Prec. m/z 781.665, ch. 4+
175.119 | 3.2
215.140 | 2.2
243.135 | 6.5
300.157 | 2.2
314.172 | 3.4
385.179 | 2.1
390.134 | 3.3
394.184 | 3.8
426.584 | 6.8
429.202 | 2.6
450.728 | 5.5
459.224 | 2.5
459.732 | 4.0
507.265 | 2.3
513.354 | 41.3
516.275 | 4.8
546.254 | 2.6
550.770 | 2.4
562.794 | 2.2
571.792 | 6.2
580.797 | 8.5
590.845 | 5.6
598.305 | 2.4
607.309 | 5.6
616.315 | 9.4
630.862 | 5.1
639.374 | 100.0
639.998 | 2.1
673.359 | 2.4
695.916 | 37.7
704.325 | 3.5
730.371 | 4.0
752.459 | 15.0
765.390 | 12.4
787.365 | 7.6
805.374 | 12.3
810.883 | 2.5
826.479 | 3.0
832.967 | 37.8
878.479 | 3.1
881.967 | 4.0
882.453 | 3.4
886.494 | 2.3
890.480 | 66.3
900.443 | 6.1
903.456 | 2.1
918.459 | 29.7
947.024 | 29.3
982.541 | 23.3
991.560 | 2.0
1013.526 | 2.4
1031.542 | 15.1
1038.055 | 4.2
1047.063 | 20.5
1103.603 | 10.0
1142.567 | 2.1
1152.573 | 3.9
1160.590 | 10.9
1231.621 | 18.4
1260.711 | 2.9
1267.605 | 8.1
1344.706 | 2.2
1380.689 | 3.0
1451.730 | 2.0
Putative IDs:
1. KDGSASGTTLLEALDC[+58.0055]ILPPTRPTDKPLR, probability 0.99
Mods: carboxymethylation on C16
Molecular formula: C134H227N37O46S
Intensity explained: 92%
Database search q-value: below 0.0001
Protein: Elongation factor 1-alpha 1 (Eef1a1, P10126)
Residues: 219-247
Species: Mus musculus
Observed mass: 3122.631 Da
Stretches of unproven order: K1-A5, G7-T8, P20-R22, P23-D25, K26-L28
Ions assigned:
ion	m/z
y1	175.119
internal TL	215.140
internal LE	243.135
internal ALD	300.157
internal LEA	314.172
internal LDC[+58.0055]	390.134
b9-18(2+)	394.184
y11(3+)	426.584
internal EALD	429.202
b10-18(2+)	450.728
b5	459.224
b10(2+)	459.732
b11-18(2+)	507.265
y4	513.354
b11(2+)	516.275
b6	546.254
b12-18(2+)	571.792
b12(2+)	580.797
y10(2+)	590.845
b13-18(2+)	607.309
b13(2+)	616.315
y11-17(2+)	630.862
y11(2+)	639.374
y12(2+)	695.916
b8	704.325
b15(2+)	730.371
y13(2+)	752.459
b9-18	787.365
b9	805.374
b16(2+)	810.883
y7	826.479
y14(2+)	832.967
y15-17(2+)	881.967
y15(2+)	890.480
b10-18	900.443
b10	918.459
y16(2+)	947.024
y17(2+)	982.541
b11-18	1013.526
b11	1031.542
y18-18(2+)	1038.055
y18(2+)	1047.063
y19(2+)	1103.603
b12-18	1142.567
b12	1160.590
b13	1231.621
y11-17	1260.711
b14	1344.706

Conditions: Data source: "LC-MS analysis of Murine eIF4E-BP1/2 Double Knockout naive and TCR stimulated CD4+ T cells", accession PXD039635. This one is from Mus musculus. Proteomes of naive CD4+ T cells from eIF4E-BP1/2 double knockout and wild type mice are compared before and after 48 h TCR stimulation. The design tests the effect of loss of the eIF4E-binding proteins and of T cell stimulation. The sample: material: CD4+ T cells. The digesting enzyme was trypsin. Instrument | Orbitrap Fusion.